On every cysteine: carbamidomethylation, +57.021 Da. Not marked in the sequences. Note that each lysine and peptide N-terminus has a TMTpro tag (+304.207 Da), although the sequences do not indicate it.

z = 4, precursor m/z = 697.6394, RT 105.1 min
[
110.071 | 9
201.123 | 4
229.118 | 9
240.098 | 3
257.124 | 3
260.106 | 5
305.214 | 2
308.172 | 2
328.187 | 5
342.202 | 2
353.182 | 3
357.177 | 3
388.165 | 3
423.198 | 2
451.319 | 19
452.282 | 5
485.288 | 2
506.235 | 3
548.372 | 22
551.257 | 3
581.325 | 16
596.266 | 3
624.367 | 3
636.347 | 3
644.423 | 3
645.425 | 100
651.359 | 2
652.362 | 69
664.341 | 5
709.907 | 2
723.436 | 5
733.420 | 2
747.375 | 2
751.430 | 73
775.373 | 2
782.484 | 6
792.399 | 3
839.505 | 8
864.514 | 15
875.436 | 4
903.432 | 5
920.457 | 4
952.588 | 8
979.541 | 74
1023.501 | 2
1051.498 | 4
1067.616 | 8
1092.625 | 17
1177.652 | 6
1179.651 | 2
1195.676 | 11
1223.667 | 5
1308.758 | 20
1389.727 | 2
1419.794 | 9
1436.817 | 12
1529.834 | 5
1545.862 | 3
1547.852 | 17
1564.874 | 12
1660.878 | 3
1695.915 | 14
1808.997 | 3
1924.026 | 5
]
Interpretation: FEAVLDLMQQLQDLGHPPK
Conf.: very high, 99%
Modifications: only the fixed ones; Chemical formula: C114[13C]14H205N27[15N]4O35S; Matched intensity: 89%; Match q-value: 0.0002; Precursor neutral mass: 2786.528 Da
Peak identities:
y3	645.43
b6	979.54
b4	751.43
b3	652.36
y2	548.37
y9	1308.76
y1	451.32
y11-NH3	1547.85
b7	1092.63
b2	581.33
b5	864.51
y12	1695.92
y11	1564.87
y10	1436.82
y8	1195.68
y10-NH3	1419.79
internal-LD	229.12
imm H	110.07
y6	952.59
y7	1067.62
y5	839.51
y4	782.48
b8	1223.67
a4	723.44
b1	452.28
y14	1924.03
internal-VLD	328.19
internal-MQ	260.11
internal-LD-CO	201.12
internal-QQ	257.12
a3	624.37
y13	1809.00
internal-MQQ	388.17
internal-LQD	357.18
y10-H2O^2+	709.91
internal-DLGH	423.20
internal-LDL	342.20
internal-LGH	308.17
cleaved tag	305.21
b4-H2O	733.42

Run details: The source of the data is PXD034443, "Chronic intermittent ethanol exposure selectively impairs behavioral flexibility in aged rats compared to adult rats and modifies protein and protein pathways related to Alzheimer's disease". The material is from Rattus norvegicus. Sample details: material: hippocampus; time: aged (70 weeks old at start); tmt mix: ethanol gavage and water gavage rats; fraction: 21. Digested with trypsin. For these measurements the instrument was Q Exactive HF.